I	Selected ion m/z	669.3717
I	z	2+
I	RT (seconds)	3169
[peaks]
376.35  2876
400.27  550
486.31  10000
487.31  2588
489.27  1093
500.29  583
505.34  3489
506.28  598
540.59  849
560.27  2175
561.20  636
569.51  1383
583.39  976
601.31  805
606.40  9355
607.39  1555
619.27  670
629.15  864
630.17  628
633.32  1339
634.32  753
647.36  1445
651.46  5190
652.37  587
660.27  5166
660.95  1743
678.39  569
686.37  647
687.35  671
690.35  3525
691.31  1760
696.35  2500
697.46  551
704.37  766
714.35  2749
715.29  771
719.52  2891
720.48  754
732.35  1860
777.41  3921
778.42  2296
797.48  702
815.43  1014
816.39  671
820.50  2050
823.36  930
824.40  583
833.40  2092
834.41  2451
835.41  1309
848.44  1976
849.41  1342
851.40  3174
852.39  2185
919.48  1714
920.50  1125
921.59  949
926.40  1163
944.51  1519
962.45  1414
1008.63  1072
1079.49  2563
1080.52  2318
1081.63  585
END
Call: SLESTTLTEK[+229.1629] [99%]
Mods: a TMT 6/10/11-plex tag on K10; Chemical formula: C54[13C]4H101N12[15N]O22; Calculated monoisotopic mass: 1336.7289 Da; Precursor error: -0.0 ppm; Share of listed intensity explained: 40%; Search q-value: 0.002; Taxon: Homo sapiens; Neutral mass: 1336.729 Da
Annotated peaks: 376.35: y1, 505.34: y2, 606.40: y3, 719.52: y4, 820.50: y5, 921.59: y6, 1008.63: y7, 569.51: y8 2+, 619.27: b6, 732.35: b7, 833.40: b8, 962.45: b9, 500.29: b5-H2O, 601.31: b6-H2O, 714.35: b7-H2O, 815.43: b8-H2O, 944.51: b9-H2O, 704.37: a7, 660.27: precursor-H2O 2+, 506.28: y2 iso1, 607.39: y3 iso1, 715.29: b7-H2O iso1, 720.48: y4 iso1, 816.39: b8-H2O iso1

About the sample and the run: Sample: Homo sapiens. The sample was digested using trypsin. MS/MS fragmentation: CID. The fragment scans are low resolution (about ±0.5 m/z).